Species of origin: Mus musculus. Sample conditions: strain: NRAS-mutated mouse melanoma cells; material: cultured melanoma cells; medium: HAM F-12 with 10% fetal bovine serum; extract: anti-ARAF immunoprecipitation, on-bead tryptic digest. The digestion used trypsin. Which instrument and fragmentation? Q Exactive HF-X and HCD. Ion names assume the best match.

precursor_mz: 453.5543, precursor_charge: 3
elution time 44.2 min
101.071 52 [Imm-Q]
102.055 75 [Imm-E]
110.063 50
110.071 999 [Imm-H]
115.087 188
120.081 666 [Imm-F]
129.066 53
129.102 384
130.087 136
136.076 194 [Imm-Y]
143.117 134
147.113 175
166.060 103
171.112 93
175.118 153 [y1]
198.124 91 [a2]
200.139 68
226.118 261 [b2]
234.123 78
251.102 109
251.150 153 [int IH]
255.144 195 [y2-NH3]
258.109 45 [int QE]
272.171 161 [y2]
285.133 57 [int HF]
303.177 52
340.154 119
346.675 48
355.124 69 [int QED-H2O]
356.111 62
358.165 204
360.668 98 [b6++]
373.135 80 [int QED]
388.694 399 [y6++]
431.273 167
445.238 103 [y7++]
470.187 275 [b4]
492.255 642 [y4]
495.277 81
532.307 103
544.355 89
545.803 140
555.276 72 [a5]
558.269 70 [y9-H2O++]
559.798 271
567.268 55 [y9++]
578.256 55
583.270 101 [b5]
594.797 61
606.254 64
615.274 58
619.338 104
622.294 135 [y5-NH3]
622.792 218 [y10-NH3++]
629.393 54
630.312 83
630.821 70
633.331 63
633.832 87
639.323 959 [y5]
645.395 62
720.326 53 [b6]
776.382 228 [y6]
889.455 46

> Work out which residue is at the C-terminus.
Arginine (R).

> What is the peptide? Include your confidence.
PQEDIHFGYPR - very strong

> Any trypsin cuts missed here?
The peptide contains none.

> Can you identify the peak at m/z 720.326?
m/z 720.326 is identified as b6, representing the first 6 residues (PQEDIH), charge 1+.